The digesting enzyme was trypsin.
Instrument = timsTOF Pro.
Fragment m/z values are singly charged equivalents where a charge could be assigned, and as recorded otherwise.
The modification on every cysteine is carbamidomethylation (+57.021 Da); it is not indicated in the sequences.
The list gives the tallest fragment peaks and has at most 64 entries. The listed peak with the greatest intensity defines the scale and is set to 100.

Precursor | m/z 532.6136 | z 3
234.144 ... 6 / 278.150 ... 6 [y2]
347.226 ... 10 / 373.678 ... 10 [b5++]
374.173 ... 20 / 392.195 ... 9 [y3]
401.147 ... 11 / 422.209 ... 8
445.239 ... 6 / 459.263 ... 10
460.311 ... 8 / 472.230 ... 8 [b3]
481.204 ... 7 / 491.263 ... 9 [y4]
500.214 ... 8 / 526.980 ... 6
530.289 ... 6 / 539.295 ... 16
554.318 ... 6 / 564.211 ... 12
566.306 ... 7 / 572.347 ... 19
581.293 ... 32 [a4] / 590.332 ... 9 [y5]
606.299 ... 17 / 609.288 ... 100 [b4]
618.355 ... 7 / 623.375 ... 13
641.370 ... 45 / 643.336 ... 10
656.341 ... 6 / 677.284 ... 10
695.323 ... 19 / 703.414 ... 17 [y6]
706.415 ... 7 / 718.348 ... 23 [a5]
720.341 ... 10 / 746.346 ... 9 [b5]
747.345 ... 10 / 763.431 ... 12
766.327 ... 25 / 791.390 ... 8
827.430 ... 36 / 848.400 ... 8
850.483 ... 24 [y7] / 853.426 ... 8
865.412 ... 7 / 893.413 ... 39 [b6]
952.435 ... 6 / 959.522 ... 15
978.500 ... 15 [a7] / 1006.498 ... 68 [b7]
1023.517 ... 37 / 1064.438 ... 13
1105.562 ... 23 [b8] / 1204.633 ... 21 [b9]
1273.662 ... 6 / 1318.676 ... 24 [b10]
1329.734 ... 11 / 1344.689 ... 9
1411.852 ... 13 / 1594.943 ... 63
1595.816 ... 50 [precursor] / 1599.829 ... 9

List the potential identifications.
{"REWHHFLVVNMK": "almost certain"}

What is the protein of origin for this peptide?
Phosphatidylethanolamine-binding protein 1 (Pebp1, P70296), residues 82 to 93; the same sequence is also encoded elsewhere (other genes: 1).

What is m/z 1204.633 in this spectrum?
The m/z 1204.633 peak is b9, meaning the first 9 residues (REWHHFLVV), charge 1+.

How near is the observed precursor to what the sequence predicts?
Using the theoretical m/z of 532.6136, one obtains an error of -0.1 ppm.

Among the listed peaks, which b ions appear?
b3, b4, b5, b6, b7, b8, b9 and b10.